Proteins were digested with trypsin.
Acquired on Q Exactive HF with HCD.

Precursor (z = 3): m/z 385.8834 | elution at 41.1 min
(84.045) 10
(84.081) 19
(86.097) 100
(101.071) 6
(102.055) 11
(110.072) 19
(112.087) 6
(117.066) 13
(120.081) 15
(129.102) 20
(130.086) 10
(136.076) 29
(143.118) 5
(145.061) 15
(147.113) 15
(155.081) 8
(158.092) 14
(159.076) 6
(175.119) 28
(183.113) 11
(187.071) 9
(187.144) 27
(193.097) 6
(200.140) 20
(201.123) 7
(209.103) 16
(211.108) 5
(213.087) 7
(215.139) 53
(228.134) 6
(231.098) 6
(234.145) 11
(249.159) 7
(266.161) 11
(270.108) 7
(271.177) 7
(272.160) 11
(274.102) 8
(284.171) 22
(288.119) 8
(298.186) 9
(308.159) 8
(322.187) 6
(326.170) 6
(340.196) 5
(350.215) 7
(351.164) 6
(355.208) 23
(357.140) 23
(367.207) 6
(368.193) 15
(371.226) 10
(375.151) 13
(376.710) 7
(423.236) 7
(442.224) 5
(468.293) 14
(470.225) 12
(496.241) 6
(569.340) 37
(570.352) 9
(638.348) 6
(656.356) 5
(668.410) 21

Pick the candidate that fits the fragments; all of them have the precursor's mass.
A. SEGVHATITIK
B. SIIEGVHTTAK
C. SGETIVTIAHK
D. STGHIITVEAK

C. Matches (b and y ions) = 2 for A, 2 for B, 9 for C and 1 for D.

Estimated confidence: very high, 99%
Peak labels:
ion	m/z
imm E-H2O	84.045
imm K-NH3	84.081
imm L/I	86.097
imm E	102.055
imm H	110.072
a2	117.066
y1-H2O	129.102
y1-NH3	130.086
b2	145.061
y1	147.113
y2-H2O	266.161
int. GET-H2O	270.108
b3	274.102
y2	284.171
int. GET	288.119
int. IAH	322.187
y3	355.208
b4-H2O	357.140
b4	375.151
int. TIAH	423.236
y4	468.293
b5-H2O	470.225
y5	569.340
y6	668.410